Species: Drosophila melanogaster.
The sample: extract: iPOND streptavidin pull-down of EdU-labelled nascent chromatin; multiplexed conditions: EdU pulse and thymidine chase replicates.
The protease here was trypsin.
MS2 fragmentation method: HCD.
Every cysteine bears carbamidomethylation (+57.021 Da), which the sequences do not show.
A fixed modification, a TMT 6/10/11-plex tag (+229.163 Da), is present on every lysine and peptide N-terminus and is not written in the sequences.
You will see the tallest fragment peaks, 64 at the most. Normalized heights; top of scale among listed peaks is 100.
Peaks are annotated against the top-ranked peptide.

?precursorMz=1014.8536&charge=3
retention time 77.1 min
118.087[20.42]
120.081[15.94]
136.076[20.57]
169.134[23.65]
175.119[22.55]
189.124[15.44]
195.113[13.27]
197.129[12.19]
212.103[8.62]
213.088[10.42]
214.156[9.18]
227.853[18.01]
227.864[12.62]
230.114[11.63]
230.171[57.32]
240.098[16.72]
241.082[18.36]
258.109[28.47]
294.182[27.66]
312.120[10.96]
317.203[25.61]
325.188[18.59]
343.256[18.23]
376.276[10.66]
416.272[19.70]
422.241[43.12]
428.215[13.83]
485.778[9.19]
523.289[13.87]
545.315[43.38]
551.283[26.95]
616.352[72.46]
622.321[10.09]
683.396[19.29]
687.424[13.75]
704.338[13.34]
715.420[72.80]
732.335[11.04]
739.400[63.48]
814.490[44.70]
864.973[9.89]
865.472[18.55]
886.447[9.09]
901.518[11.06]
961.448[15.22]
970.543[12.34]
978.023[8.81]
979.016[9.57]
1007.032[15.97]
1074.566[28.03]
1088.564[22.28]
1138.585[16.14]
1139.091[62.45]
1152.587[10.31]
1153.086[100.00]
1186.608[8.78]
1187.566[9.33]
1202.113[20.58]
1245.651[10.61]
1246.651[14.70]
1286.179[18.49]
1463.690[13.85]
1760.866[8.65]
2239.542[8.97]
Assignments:
- 118.087: y1
- 189.124: y2
- 739.400: y7
- 317.203: b1
- 416.272: b2
- 545.315: b3
- 616.352: b4
- 715.420: b5
- 814.490: b6
- 901.518: b7
- 1245.651: b11
- 864.973: b15^2
- 978.023: b17^2
- 1152.587: b20^2
- 428.215: y4-H2O
- 970.543: b8-H2O
- 687.424: a5
- 240.098: int. EGA-H2O
- 258.109: int. EGA
- 294.182: int. PPV
- 325.188: int. PVQ
- 422.241: int. PPVQ
- 551.283: int. PPVQE
- 622.321: int. PPVQEA
- 136.076: imm(Y)
- 230.171: intact tag
- 865.472: b15^2 M+1
- 1246.651: b11 M+1
ID: SVEAVVSSEGAVIDRPEGYEPPVQEAV
Reliability: secure, 99%
Mods: only the fixed ones; Formula: C130[13C]4H213N32[15N]O47; Precursor error: -0.2 ppm; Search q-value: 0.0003; Source protein: Small ribosomal subunit protein eS1 (RpS3A, P55830); Residues: 242-268; Organism: Drosophila melanogaster; Measured neutral mass: 3041.539 Da; Residues whose order the peaks leave open: S8-A11, V12-R15, P16-E17, G18-E20, P21-E25